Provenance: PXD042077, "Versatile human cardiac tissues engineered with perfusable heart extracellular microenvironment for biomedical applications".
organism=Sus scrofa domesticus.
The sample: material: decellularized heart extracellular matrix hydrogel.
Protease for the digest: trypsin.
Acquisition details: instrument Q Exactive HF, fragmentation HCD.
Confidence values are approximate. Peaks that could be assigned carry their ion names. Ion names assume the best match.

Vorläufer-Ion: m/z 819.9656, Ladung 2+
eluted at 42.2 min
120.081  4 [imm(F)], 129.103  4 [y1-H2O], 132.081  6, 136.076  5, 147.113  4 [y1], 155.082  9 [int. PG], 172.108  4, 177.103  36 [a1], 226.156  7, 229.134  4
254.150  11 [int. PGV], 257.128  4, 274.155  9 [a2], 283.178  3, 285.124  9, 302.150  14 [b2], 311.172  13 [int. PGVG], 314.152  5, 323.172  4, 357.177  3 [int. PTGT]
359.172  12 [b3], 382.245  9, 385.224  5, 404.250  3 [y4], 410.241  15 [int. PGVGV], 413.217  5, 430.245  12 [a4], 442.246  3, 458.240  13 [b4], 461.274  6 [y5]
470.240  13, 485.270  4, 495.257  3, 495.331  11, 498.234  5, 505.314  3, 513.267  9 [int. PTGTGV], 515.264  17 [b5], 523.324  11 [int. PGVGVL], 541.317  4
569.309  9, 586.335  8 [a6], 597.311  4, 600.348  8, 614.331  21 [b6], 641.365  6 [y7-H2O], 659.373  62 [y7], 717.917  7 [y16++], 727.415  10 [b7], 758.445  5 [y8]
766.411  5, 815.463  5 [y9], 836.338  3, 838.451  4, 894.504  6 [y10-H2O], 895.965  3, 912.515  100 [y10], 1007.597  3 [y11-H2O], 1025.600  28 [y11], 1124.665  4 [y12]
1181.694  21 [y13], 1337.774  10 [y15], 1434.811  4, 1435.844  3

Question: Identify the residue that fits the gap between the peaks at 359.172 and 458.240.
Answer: The gap amounts to 99.068; the matching residue is valine (V) at residue mass 99.068.

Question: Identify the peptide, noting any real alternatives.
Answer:
1) (cam)-FPGVGVLPGVPTGTGVK (85%)

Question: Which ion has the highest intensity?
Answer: mz=912.515; ion=y10; description=the last 10 residues (PGVPTGTGVK), charge 1+

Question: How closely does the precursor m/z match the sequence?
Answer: The m/z should be 819.9643 in theory, so the error is +1.6 ppm.

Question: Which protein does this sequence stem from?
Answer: Elastin (A0A480N1Y7), residues 167 to 183; it is shared, with other genes numbering 13.